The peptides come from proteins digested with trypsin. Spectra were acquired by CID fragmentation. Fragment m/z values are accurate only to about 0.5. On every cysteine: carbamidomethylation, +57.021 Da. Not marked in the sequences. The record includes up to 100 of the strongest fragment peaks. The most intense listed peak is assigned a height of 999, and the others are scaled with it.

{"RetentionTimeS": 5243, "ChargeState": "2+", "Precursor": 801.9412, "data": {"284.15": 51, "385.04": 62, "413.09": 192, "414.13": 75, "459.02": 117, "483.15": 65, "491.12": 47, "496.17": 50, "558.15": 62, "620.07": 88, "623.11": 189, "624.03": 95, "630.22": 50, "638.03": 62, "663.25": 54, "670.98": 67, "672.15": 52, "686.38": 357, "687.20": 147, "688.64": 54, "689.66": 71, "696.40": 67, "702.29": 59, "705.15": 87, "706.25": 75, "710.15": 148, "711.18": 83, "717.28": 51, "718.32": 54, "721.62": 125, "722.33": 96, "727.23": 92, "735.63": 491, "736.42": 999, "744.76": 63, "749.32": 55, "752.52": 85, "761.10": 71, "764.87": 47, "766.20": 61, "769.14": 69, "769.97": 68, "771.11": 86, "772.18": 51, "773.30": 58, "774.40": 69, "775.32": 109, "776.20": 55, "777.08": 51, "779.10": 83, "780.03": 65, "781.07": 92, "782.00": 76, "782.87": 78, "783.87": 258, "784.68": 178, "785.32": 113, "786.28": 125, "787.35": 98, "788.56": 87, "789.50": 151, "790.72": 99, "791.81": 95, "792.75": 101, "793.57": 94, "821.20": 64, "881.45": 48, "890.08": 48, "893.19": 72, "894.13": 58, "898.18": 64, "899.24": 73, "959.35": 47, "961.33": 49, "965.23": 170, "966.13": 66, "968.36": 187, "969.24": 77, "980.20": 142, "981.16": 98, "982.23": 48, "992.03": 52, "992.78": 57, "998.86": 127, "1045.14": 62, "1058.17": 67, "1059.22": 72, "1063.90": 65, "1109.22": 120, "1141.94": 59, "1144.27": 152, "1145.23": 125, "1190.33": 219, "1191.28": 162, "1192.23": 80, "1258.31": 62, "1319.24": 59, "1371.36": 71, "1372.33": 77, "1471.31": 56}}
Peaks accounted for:
- y4, 459.02
- y5 +V, 558.15
- y6 +F, 705.15
- y8 +ST, 893.19
- y9 +S, 980.20
- y11 +PI, 1190.33
- b3 +GLI, 284.15
- b4 +E, 413.09
- b6 +PI, 623.11
- b7 +S, 710.15
- b9 +ST, 898.18
- b11 +FV, 1144.27
- b12 +N, 1258.31
- b8-18, 779.10
- a4, 385.04
- precursor-18^2, 792.75
- b4 M+1, 414.13
- b6 M+1, 624.03
- b7 M+1, 711.18
- y9 M+1, 981.16
- b11 M+1, 1145.23
- y11 M+1, 1191.28
Assignment: GLIEPISSTFVNLVN [firm, 99%]
PTMs: none
Chemical formula: C73H119N17O23
Explained intensity: 24%
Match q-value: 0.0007
Neutral mass: 1601.868 Da
Stretches of unproven order: G1-I3, P5-I6, S8-T9, L13-N15